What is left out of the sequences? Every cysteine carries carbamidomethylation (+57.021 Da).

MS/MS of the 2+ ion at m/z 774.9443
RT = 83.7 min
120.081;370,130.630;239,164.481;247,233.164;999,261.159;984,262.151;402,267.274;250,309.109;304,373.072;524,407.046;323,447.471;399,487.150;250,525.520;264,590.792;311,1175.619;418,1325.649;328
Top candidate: LFLPNLTLFLDSR (90%)
Formula: C74H117N17O19 | Calculated monoisotopic mass: 1547.8712 Da | Precursor mass error: +1.9 ppm | Matched intensity: 48% | Bonds covered: 3 of 12 | Protein's organism: Homo sapiens
Fragment annotation:
* 120.081 = imm. F
* 233.164 = a2
* 261.159 = b2
* 262.151 = y2
* 1175.619 = y10

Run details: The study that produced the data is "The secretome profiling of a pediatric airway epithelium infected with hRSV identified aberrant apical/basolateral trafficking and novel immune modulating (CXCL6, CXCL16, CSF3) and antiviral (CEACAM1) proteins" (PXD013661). The sample comes from Homo sapiens. Sample conditions: material: well-differentiated pediatric bronchial epithelial cell culture secretome; time: 96 hours post-infection. Protease for the digest: trypsin. For these measurements the instrument was Q Exactive and fragmentation was done by HCD.